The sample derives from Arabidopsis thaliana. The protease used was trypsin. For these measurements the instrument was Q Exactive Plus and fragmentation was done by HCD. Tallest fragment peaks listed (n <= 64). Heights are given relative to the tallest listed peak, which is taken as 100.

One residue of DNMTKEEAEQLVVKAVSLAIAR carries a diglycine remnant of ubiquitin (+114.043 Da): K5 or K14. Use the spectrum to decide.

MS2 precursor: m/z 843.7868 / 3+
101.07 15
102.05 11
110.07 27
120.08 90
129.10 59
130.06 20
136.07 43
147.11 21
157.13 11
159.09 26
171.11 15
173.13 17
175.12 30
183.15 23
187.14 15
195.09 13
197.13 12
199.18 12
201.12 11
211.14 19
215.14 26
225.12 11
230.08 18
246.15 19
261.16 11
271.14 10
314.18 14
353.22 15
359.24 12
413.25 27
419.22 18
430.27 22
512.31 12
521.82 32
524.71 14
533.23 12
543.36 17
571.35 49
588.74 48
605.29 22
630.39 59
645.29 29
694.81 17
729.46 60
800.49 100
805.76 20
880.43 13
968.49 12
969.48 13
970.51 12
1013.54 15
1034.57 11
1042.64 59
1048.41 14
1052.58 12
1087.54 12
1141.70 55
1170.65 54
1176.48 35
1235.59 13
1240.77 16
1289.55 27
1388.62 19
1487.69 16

Site = K14; peptide = DNMTKEEAEQLVVK(gg)AVSLAIAR. The ion evidence from y10++ at 571.35, y9 at 1042.64 and y10 at 1141.70 matches a modified K14 and not a modification on K5.

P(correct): 0.99
Fragment matches: y1 175.12; y2 246.15; y3 359.24; y4 430.27; y5 543.36; y6 630.39; y7 729.46; y8 800.49; y9 1042.64; y9++ 521.82; y10 1141.70; y10++ 571.35; y11 1240.77; b2 230.08; b9 1048.41; b9++ 524.71; b10 1176.48; b10++ 588.74; b11 1289.55; b11++ 645.29; b12 1388.62; b12++ 694.81; b13 1487.69; y4-NH3 413.25; int AV 171.11; int SL-CO 173.13; int SL 201.12; int K(gg)A 314.18; int VVK(gg)A 512.31; imm Q 101.07; imm E 102.05